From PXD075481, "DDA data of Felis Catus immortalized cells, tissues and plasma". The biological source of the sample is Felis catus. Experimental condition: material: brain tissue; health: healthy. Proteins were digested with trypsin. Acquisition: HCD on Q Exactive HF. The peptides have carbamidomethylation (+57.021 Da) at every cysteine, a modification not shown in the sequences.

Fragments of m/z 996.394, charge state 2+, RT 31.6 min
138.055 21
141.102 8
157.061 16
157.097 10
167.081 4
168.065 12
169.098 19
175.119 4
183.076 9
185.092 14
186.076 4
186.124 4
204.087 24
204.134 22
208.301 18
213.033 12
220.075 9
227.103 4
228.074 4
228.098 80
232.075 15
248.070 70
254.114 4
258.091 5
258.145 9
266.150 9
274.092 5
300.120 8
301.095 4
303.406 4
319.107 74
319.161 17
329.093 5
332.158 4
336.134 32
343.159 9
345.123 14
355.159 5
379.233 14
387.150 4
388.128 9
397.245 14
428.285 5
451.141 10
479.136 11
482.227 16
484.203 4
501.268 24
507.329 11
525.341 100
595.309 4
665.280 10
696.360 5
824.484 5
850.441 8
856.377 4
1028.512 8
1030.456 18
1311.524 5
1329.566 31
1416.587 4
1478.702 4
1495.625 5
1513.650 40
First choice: SCACPSPSDSSCTLYDGK (prob. 99%)
Mods: only the fixed ones
Formula: C78H122N22O33S3
Monoisotopic mass: 1990.7707 Da
Matched intensity: 40%
Cleavages seen: 12 of 17
Species: Felis catus
Order not shown by the fragments: S1-C2, P7-D9, G17-K18
Marked peaks: y2-H2O+ (186.124), y2+ (204.134), a2+ (220.075), b2+ (248.070), PSD internal (300.120), b3-H2O+ (301.095), b3+ (319.107), y3+ (319.161), CPS internal (345.123), SPSD internal (387.150), a4+ (451.141), b4+ (479.136), y4+ (482.227), PSPSD internal (484.203), y5+ (595.309), y12++ (665.280), y6+ (696.360), y7+ (856.377), y9+ (1030.456), y12+ (1329.566), y13+ (1416.587), y14-H2O+ (1495.625), y14+ (1513.650)